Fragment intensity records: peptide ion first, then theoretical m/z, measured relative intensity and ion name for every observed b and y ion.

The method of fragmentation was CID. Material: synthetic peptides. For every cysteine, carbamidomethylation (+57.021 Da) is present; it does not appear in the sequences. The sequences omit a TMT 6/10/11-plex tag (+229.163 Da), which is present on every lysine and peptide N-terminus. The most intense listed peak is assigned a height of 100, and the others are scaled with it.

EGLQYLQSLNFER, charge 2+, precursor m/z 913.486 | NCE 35
304.162 3.00 y2
359.213 35.01 b1
416.234 38.99 b2
451.230 9.00 y3
503.769 1.00 y8^2
529.318 52.00 b3
565.273 26.00 y4
657.377 100.00 b4
678.357 18.01 y5
765.389 52.98 y6
820.440 93.99 b5
893.448 47.00 y7
933.524 64.99 b6
1006.532 62.99 y8
1061.583 68.99 b7
1148.615 29.00 b8
1169.595 79.00 y9
1261.699 18.99 b9
1297.654 62.01 y10
1375.742 28.00 b10
1410.738 15.00 y11
1467.759 81.98 y12
1522.810 12.00 b11
1651.853 52.98 b12

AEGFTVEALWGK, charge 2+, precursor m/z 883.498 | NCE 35
301.207 12.00 b1
376.276 20.00 y1
430.250 39.99 b2
433.297 66.02 y2
487.271 20.00 b3
619.377 100.00 y3
634.340 37.01 b4
732.461 43.99 y4
733.398 10.00 y11^2
735.387 42.99 b5
803.498 71.00 y5
834.456 37.99 b6
932.540 58.98 y6
963.498 75.00 b7
1031.609 32.01 y7
1034.536 72.02 b8
1132.656 47.00 y8
1147.620 89.99 b9
1279.725 14.00 y9
1333.699 31.01 b10
1336.746 49.00 y10
1390.720 12.00 b11
1465.789 25.00 y11

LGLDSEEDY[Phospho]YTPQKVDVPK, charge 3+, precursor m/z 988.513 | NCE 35
343.254 8.00 b1
344.216 1.00 y4^2
376.276 26.00 y1
400.276 6.00 b2
473.328 56.98 y2
513.360 11.00 b3
572.397 58.98 y3
628.387 66.02 b4
636.408 2.00 y7^2
684.934 83.98 y8^2
687.424 18.01 y4
715.419 4.00 b5
735.458 18.99 y9^2
786.492 20.00 y5
816.990 12.00 y10^2
844.461 15.00 b6
938.505 75.98 y11^2
973.504 16.00 b7
996.018 2.00 y12^2
1060.540 2.00 y13^2
1088.531 41.99 b8
1089.524 40.99 b14^2
1125.061 5.00 y14^2
1139.058 30.00 b15^2
1143.750 3.00 y6
1168.577 68.02 y15^2
1196.572 100.00 b16^2
1226.090 8.00 y16^2
1246.106 49.00 b17^2
1271.809 5.00 y7
1282.632 2.00 y17^2
1294.632 5.00 b18^2
1311.143 8.00 y18^2
1331.561 6.00 b9
1368.861 17.00 y8
1469.909 2.00 y9
1494.624 7.00 b10
1595.672 5.00 b11
1632.973 1.00 y10
1820.783 5.00 b13

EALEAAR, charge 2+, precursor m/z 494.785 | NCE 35
175.119 50.00 y1
246.156 6.00 y2
280.164 2.00 y5^2
315.682 2.00 y6^2
317.193 66.99 y3
359.213 22.00 b1
430.250 16.00 b2
446.236 16.00 y4
543.334 21.00 b3
559.320 7.00 y5
630.357 27.00 y6
672.377 100.00 b4
743.414 46.00 b5
814.451 54.00 b6

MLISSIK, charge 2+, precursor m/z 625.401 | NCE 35
361.211 54.00 b1
376.276 46.00 y1
474.295 79.98 b2
489.360 18.99 y2
576.392 29.00 y3
587.379 71.00 b3
663.424 100.00 y4
674.411 21.00 b4
761.443 18.99 b5
776.508 77.00 y5
874.527 14.00 b6
889.592 68.02 y6

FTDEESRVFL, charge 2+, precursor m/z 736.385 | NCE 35
279.170 3.00 y2
377.239 12.00 b1
378.239 3.00 y3
478.286 8.00 b2
497.746 1.00 y8^2
534.340 5.00 y4
547.769 26.00 b7^2
548.269 26.00 y9^2
593.313 100.00 b3
597.304 9.00 b8^2
621.372 75.98 y5
670.838 91.99 b9^2
722.356 23.00 b4
750.414 13.00 y6
851.398 64.99 b5
879.457 68.99 y7
938.430 5.00 b6
994.484 8.00 y8
1094.532 1.00 b7
1095.532 16.00 y9

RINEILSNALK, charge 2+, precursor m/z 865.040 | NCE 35
376.276 100.00 y1
386.271 26.00 b1
428.266 16.00 b5^2
484.808 2.00 b6^2
489.360 40.99 y2
499.355 9.00 b2
528.324 2.00 b7^2
560.397 36.01 y3
585.346 28.00 b8^2
613.398 25.00 b3
615.866 3.00 y9^2
620.864 18.99 b9^2
672.408 2.00 y10^2
674.440 29.00 y4
677.406 15.00 b10^2
742.441 99.02 b4
761.472 73.00 y5
855.525 20.00 b5
874.556 52.00 y6
968.609 41.99 b6
987.640 96.00 y7
1055.641 14.00 b7
1116.683 17.00 y8
1169.684 32.01 b8
1230.725 27.00 y9
1240.721 39.99 b9
1343.810 46.00 y10
1353.805 95.02 b10

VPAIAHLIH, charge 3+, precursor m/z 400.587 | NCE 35
156.077 33.01 y1
191.626 1.00 y3^2
260.156 52.00 y4^2
269.161 16.00 y2
295.674 50.00 y5^2
329.239 34.01 b1
352.216 15.00 y6^2
382.245 35.01 y3
387.735 2.00 y7^2
409.758 52.00 b6^2
436.261 9.00 y8^2
466.300 89.99 b7^2
497.328 100.00 b3
519.304 45.00 y4
522.842 28.00 b8^2
590.341 42.99 y5
610.413 52.98 b4
681.450 31.01 b5
703.425 3.00 y6

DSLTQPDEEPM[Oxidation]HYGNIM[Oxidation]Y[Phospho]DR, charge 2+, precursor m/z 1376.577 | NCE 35
432.229 5.00 b2
533.176 3.00 y3
545.313 9.00 b3
646.361 14.00 b4
680.211 3.00 y4
774.419 54.98 b5
793.295 3.00 y5
871.472 2.00 b6
883.831 3.00 y13^2
907.338 2.00 y6
923.412 2.00 b14^2
941.345 1.00 y14^2
964.359 11.00 y7
986.499 95.02 b7
1053.900 1.00 y16^2
1104.424 3.00 y17^2
1110.493 4.00 b17^2
1115.542 28.00 b8
1127.423 11.00 y8
1160.966 2.00 y18^2
1204.482 36.01 y19^2
1244.584 56.98 b9
1264.482 100.00 y9
1289.521 8.00 b19^2
1341.637 5.00 b10
1411.517 5.00 y10
1488.673 4.00 b11
1508.570 31.01 y11
1625.731 7.00 b12
1637.612 4.00 y12
1766.655 18.01 y13
1788.795 8.00 b13
1845.816 3.00 b14
1881.682 9.00 y14
1959.859 4.00 b15
1978.735 18.99 y15

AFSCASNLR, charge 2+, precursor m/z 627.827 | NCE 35
245.143 2.00 y4^2
280.661 1.00 y5^2
288.203 17.00 y2
301.207 50.98 b1
360.677 5.00 y6^2
402.246 6.00 y3
404.193 5.00 y7^2
448.276 42.99 b2
477.727 4.00 y8^2
489.278 32.01 y4
535.308 31.01 b3
560.315 26.00 y5
695.338 42.99 b4
720.346 34.01 y6
766.376 71.00 b5
807.378 73.00 y7
853.408 48.00 b6
954.446 100.00 y8
967.451 85.99 b7
1080.535 50.98 b8

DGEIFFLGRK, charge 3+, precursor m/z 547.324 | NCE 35
188.642 3.00 y1^2
266.692 2.00 y2^2
295.203 3.00 y3^2
345.197 24.00 b1
351.745 4.00 y4^2
376.276 46.00 y1
402.219 5.00 b2
425.279 12.00 y5^2
498.813 10.00 y6^2
531.261 45.00 b3
532.377 18.01 y2
555.355 62.01 y7^2
589.398 6.00 y3
619.877 6.00 y8^2
632.848 20.00 b9^2
644.345 49.00 b4
648.387 100.00 y9^2
702.482 5.00 y4
791.414 62.01 b5
849.551 5.00 y5
938.482 37.99 b6
996.619 2.00 y6
1051.566 4.00 b7
1108.588 2.00 b8
1109.703 2.00 y7